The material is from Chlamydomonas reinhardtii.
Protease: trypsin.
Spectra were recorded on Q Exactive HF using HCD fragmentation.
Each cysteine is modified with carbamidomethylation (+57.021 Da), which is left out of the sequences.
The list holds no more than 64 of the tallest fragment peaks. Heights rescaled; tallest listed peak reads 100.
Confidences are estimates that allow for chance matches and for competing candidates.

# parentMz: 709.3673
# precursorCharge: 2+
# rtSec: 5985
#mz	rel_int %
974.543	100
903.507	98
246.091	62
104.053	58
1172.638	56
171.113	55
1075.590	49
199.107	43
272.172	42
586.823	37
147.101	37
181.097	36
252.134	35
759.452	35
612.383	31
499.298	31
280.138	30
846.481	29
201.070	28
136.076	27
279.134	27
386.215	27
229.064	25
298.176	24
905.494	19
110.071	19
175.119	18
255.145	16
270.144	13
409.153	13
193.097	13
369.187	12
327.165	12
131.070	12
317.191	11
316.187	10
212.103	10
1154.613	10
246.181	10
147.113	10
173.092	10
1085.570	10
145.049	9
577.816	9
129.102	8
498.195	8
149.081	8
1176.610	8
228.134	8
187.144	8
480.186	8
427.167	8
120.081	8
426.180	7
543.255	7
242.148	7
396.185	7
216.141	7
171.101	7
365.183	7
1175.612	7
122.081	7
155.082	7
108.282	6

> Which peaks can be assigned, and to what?
ion	m/z
y1 +R	175.119
y2 +P	272.172
y3 +N	386.215
y4 +I	499.298
y5 +I	612.383
y6 +F	759.452
y7 +S	846.481
y8 +G	903.507
y9 +A	974.543
y10 +T	1075.590
y11 +P	1172.638
y11++	586.823
b2 +MN	246.091
y2-NH3	255.145
y3-NH3	369.187
y11-H2O++	577.816
b2-NH3	229.064
b4-H2O	426.180
b4-NH3	427.167
int(TA-H2O)	155.082
int(PT-CO)	171.113
int(TA)	173.092
int(PT-H2O)	181.097
int(PT)	199.107
int(NP)	212.103
int(IN)	228.134
int(PTA-H2O)	252.134
int(PTA)	270.144
int(PTAG)	327.165
immonium M	104.053
immonium F	120.081

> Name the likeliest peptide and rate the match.
MNPTAGSFIINPR - confident, 99%